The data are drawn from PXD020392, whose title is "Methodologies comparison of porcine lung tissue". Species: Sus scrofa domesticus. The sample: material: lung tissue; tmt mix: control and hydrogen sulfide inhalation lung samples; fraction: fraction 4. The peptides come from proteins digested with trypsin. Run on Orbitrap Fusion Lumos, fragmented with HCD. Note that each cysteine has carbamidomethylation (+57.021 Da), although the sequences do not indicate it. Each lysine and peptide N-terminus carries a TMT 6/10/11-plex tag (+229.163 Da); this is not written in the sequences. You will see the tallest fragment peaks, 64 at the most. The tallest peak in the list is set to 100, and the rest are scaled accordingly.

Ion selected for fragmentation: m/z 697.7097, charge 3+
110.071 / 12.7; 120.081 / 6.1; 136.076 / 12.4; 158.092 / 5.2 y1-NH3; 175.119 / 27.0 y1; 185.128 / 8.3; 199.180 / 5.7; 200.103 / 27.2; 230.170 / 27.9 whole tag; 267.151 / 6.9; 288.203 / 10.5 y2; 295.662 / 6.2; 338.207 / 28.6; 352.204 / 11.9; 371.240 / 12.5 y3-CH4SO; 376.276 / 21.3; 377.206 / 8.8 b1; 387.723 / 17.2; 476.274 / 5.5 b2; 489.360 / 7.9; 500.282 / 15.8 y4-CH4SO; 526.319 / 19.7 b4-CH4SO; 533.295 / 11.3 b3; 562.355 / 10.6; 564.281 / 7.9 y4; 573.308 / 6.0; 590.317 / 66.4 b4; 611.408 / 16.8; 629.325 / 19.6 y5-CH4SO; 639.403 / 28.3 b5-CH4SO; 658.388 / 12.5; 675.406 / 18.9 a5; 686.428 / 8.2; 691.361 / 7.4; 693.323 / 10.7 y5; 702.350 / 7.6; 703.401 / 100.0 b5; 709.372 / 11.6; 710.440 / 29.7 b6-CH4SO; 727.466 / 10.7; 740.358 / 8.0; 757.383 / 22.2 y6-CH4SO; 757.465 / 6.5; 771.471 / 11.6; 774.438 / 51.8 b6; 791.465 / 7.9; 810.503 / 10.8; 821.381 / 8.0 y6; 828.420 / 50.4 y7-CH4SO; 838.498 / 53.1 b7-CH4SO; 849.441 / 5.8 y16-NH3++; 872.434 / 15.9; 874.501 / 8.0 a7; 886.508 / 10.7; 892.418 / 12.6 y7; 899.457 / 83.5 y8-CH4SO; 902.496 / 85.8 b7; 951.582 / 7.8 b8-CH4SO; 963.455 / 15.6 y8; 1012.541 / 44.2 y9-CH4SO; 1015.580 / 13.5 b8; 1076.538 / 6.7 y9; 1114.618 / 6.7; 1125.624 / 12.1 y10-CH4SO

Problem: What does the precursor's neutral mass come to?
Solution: 2090.107 Da, which is the difference m/z − 1.00728 multiplied by 3.

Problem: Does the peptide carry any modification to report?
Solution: Yes, it has oxidation on M1 and oxidation on M15.

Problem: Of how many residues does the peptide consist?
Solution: Its length is 17 residues.

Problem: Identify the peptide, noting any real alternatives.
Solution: M[+15.9949]VGGIAQIIAAQEEM[+15.9949]LR (99%)
Probably mixed in: ILTEAEIDAHLVALAER (3+, m/z 698.40): y6 658.388, b4 686.428, b5 757.465, y7 771.471, b6 886.508, b8 1114.618